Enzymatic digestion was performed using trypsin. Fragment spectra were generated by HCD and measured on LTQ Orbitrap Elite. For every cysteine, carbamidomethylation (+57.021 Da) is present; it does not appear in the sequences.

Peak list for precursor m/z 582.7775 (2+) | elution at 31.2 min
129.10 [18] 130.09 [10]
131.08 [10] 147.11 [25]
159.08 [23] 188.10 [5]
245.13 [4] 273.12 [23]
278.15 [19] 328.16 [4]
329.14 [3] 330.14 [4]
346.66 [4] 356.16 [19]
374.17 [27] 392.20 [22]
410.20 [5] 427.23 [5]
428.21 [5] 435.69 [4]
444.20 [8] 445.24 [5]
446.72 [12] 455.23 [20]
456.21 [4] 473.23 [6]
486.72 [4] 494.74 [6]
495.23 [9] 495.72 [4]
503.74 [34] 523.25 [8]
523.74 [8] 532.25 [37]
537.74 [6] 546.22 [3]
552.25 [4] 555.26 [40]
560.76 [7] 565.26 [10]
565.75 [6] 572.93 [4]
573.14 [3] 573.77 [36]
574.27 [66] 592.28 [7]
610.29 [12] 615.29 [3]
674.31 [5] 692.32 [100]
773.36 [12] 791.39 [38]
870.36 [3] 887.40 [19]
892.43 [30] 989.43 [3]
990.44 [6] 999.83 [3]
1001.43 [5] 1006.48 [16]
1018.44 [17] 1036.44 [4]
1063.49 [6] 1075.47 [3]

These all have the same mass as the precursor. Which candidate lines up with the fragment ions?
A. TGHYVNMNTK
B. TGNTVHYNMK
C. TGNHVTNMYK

Best fit: B
Matching b and y ions: 7 for A, 22 for B and 12 for C.

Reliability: 0.99
Annotation: y1-H2O (129.10); y1-NH3 (130.09); a2 (131.08); y1 (147.11); b2 (159.08); a3 (245.13); b3 (273.12); y2 (278.15); y5++ (346.66); b4-H2O (356.16); b4 (374.17); y3 (392.20); b8-NH3++ (435.69); b8++ (444.20); a5 (445.24); y7++ (446.72); b5-H2O (455.23); b5-NH3 (456.21); b5 (473.23); y8-H2O++ (494.74); y8-NH3++ (495.23); y8++ (503.74); y9-H2O++ (523.25); y9-NH3++ (523.74); y9++ (532.25); y4 (555.26); parent-H2O++ (573.77); parent-NH3++ (574.27); b6-H2O (592.28); b6 (610.29); y5 (692.32); b7 (773.36); y6 (791.39); b8 (887.40); y7 (892.43); a9 (990.44); y8 (1006.48); b9 (1018.44); y9 (1063.49)